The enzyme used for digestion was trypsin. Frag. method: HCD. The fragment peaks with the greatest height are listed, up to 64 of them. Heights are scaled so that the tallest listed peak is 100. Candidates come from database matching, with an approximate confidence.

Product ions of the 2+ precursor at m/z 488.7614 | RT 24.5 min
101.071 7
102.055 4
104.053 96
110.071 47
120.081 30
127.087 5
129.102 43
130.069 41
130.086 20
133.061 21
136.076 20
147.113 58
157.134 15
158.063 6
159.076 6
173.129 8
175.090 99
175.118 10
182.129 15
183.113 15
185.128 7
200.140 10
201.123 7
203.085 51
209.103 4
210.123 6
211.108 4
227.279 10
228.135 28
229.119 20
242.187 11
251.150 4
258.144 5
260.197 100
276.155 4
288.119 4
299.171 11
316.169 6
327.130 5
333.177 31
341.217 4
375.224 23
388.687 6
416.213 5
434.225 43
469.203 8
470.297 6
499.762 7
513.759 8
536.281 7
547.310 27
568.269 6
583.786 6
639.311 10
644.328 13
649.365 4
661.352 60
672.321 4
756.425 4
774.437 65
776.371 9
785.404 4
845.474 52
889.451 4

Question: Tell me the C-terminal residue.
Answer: Lysine, symbol K.

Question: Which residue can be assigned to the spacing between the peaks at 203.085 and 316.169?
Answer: The gap comes to 113.084. The residue that fits is leucine or isoleucine (L/I), residue mass 113.084.

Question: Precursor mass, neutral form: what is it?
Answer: (m/z − 1.00728) × 2 = 975.508 Da.

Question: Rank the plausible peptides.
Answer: MALNLTGEK
Conf.: 0.99

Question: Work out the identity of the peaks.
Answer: 147.113 (y1), 276.155 (y2), 333.177 (y3), 434.225 (y4), 547.310 (y5), 661.352 (y6), 774.437 (y7), 845.474 (y8), 203.085 (b2), 316.169 (b3), 129.102 (y1-H2O), 130.086 (y1-NH3), 258.144 (y2-H2O), 416.213 (y4-H2O), 209.103 (y4-NH3^2), 644.328 (y6-NH3), 756.425 (y7-H2O), 175.090 (a2), 157.134 (internal AL-CO), 159.076 (internal TG), 185.128 (internal AL), 200.140 (internal LN-CO), 228.135 (internal LN), 288.119 (internal TGE), 299.171 (internal ALN), 341.217 (internal LNL), 102.055 (immonium E), 104.053 (immonium M)

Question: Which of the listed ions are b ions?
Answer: b2 and b3.